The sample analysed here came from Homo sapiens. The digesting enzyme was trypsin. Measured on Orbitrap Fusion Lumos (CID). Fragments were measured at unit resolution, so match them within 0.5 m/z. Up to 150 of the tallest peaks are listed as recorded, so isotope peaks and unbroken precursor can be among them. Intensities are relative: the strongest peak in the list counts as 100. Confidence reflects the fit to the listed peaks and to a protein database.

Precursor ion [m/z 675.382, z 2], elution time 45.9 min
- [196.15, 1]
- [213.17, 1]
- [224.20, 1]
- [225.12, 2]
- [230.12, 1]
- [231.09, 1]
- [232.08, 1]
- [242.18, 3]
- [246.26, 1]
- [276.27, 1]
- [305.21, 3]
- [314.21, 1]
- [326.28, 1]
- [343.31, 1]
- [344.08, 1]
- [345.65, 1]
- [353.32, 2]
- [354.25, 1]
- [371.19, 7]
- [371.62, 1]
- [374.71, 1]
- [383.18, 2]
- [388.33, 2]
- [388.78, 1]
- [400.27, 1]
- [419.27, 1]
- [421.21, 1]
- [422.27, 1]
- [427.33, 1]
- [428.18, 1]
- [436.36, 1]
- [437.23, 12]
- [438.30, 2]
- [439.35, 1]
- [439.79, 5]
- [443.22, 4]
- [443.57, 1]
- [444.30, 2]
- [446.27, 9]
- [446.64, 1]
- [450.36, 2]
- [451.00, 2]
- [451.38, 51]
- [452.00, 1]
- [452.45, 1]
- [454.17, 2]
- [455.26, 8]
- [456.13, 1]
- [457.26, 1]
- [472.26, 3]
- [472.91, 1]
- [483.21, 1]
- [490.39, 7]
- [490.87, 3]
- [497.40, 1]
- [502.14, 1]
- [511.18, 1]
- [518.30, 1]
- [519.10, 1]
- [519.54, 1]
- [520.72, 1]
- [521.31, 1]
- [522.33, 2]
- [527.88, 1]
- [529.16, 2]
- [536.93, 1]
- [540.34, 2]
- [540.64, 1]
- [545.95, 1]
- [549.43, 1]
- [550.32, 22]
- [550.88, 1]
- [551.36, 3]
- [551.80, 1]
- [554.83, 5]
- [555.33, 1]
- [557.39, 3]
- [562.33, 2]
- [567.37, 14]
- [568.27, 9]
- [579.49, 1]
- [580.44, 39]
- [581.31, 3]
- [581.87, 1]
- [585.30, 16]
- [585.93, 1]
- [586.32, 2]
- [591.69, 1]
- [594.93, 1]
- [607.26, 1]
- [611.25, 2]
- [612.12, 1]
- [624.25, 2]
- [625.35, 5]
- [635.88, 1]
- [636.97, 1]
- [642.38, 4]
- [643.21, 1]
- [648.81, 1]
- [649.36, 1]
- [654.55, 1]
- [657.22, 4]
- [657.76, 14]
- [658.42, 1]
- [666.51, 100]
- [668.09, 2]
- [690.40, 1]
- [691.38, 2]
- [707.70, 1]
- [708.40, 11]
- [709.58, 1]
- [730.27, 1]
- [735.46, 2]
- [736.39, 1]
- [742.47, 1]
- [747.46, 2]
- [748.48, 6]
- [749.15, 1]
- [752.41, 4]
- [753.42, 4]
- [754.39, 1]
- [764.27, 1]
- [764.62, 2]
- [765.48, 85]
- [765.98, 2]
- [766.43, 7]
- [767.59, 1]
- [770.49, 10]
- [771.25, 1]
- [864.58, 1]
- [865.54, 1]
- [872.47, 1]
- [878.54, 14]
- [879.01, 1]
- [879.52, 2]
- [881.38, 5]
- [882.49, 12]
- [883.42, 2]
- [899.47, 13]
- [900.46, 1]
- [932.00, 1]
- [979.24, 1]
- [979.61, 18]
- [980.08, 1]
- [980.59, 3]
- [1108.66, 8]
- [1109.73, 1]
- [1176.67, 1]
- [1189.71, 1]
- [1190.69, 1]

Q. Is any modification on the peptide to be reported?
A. Yes, it is modified: a TMTpro tag on K9.

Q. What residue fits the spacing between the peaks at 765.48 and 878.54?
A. Measured gap 113.06 versus residue mass 113.08: a match to leucine or isoleucine (L/I).

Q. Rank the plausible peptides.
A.
* QLETLGQEK[+304.2071] - 99%

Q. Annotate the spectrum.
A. y1 at 451.38; y2 at 580.44; y3 at 708.40; y4 at 765.48; y5 at 878.54; y5++ at 439.79; y6 at 979.61; y6++ at 490.39; y7 at 1108.66; y7++ at 554.83; b2 at 242.18; b3 at 371.19; b4 at 472.26; b5 at 585.30; b6 at 642.38; b7 at 770.49; b8 at 899.47; y2-H2O at 562.33; y3-NH3 at 691.38; y4-H2O at 747.46; y4-NH3 at 748.48; b4-NH3 at 455.26; b5-H2O at 567.37; b6-NH3 at 625.35; b7-H2O at 752.41; b7-NH3 at 753.42; b8-H2O at 881.38; b8-NH3 at 882.49; a5 at 557.39; prec-H2O++ at 666.51; b4-NH3 M+1 at 456.13; y2 M+1 at 581.31; b6 M+1 at 643.21; y3 M+1 at 709.58; b7-NH3 M+1 at 754.39; b8-NH3 M+1 at 883.42; b8 M+1 at 900.46; y7 M+1 at 1109.73

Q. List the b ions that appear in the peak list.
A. b2, b3, b4, b5, b6, b7 and b8.

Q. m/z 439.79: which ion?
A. m/z 439.79 is labelled y5++, which refers to the last 5 residues (LGQEK), charge 2+.